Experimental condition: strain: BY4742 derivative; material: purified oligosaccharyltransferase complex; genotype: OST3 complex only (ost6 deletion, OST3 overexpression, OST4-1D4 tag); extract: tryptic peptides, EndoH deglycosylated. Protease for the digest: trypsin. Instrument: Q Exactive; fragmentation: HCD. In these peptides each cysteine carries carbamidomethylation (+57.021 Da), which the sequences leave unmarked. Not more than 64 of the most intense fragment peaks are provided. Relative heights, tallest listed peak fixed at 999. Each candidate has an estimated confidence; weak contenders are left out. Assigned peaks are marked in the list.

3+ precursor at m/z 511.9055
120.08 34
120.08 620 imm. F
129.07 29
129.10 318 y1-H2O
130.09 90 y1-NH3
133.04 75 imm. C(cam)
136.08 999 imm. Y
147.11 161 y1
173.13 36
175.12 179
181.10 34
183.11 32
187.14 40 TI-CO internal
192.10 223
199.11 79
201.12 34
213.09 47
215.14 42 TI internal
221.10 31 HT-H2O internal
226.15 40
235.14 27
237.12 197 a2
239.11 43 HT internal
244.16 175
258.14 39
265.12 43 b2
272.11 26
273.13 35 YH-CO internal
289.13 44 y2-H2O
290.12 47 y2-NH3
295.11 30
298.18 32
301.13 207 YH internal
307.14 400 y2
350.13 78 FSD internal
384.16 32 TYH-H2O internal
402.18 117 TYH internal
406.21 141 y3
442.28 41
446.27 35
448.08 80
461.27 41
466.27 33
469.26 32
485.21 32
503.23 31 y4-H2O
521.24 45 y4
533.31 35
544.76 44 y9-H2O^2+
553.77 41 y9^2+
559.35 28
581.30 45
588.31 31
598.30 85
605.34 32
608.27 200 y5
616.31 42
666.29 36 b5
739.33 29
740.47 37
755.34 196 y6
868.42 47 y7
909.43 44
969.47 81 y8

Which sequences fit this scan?
YTYHTIFSDVCK [very strong, 99%]

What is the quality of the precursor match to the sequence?
m/z calculated: 511.9063. Resulting error: -1.5 ppm.

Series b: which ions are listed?
b2 and b5.